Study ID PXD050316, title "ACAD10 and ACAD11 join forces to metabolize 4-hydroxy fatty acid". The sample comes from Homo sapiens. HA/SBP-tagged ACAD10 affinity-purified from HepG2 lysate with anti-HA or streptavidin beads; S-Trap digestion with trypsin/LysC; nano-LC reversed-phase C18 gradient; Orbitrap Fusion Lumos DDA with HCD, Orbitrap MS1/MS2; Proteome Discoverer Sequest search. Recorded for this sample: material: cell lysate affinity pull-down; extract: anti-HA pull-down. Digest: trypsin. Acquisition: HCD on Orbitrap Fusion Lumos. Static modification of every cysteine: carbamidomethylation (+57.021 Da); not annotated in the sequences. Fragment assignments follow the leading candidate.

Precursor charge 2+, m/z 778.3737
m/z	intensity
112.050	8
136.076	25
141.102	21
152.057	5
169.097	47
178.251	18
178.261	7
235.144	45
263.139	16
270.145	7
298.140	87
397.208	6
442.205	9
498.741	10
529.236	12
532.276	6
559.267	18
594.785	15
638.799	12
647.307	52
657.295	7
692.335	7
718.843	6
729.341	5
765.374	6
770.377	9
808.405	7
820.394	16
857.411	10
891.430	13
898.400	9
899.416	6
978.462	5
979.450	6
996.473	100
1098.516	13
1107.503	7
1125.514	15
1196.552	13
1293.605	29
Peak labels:
y4+: 442.205
y5+ +S: 529.236
y6+ +Q: 657.295
y7+ +L: 770.377
y8+ +E: 899.416
y9+ +P: 996.473
y9++: 498.741
y10+ +E: 1125.514
y11+ +A: 1196.552
y12+ +P: 1293.605
y12++: 647.307
b2+ +VY: 263.139
y9-H2O+: 978.462
y9-NH3+: 979.450
y10-H2O+: 1107.503
y12-NH3++: 638.799
a2+: 235.144
int. PA-CO: 141.102
int. PA: 169.097
int. PAE: 298.140
int. PELQSH: 692.335
Imm-Y: 136.076
Plausible peptides:
1) VYPAEPELQSHQAS (confident, 99%)
PTMs: none
Chemical formula: C68H102N18O24
Share of listed intensity explained: 75%
Bonds covered: 9 of 13
Protein match: Acyl-CoA dehydrogenase family member 10 (ACAD10, Q6JQN1)
Cleavage: one end was not made by the enzyme